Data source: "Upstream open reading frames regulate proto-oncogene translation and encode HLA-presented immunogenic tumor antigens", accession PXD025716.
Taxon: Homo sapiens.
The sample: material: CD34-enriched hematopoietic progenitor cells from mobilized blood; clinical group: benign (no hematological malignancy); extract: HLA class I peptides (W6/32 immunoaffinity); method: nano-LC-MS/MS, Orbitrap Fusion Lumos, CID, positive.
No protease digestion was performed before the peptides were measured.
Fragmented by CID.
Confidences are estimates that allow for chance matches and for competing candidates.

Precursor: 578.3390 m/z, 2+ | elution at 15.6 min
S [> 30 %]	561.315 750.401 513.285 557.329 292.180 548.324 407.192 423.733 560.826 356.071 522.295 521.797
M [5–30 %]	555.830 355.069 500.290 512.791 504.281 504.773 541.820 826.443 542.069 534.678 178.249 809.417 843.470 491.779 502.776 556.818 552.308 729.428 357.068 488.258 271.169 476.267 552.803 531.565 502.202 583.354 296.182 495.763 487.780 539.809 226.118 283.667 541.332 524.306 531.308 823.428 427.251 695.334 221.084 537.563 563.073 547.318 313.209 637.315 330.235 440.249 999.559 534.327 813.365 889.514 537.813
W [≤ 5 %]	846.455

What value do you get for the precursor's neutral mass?
First m/z − 1.00728, then × 2: 1154.663 Da.

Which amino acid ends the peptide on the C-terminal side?
L/I, leucine or isoleucine.

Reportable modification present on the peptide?
None to report.

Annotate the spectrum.
283.667 b(4)-NH3++ | 292.180 b(4)++ | 296.182 b(2)-NH3 | 313.209 b(2) | 427.251 b(3) | 440.249 b(7)-NH3++ | 491.779 y(8)-NH3++ | 500.290 y(8)++ | 504.281 b(8)-NH3++ | 512.791 b(8)++ | 583.354 b(4) | 729.428 y(6) | 826.443 y(7)-NH3 | 843.470 y(7) | 999.559 y(8)

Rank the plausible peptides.
#1 RRNREIAQL (confidence 0.99)

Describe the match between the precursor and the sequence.
Theoretical m/z = 578.3389, thus error = +0.2 ppm.